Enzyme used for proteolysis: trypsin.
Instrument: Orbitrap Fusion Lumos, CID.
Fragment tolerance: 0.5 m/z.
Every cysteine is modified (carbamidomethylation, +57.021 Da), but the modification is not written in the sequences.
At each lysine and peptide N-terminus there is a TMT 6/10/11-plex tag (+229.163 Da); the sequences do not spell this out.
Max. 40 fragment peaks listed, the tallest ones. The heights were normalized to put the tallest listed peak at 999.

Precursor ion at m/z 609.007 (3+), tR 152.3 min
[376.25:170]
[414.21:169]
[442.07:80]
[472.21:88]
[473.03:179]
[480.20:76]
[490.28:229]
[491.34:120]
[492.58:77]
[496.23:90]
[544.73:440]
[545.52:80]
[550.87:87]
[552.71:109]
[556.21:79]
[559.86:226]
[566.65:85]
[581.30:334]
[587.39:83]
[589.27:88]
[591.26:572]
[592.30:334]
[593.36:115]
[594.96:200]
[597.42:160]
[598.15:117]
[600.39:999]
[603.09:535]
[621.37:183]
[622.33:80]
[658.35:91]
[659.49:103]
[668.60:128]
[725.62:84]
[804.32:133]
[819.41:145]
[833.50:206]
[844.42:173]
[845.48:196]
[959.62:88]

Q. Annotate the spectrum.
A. y1 +K 376.25, y2 +N 490.28, y3 +M 621.37, y5++ +NF 442.07, b4 658.35, b5 +W 844.42, b9++ 668.60, b10++ +N 725.62, b9-H2O++ 659.49, b6++ or y2-H2O 472.21, y3 13C 622.33

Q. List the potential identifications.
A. DILSWVNFMNK
Probability correct: 0.99
Not ruled out: none found

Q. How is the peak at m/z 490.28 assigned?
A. The annotation at m/z 490.28 is y2, which stands for the last 2 residues (NK), charge 1+.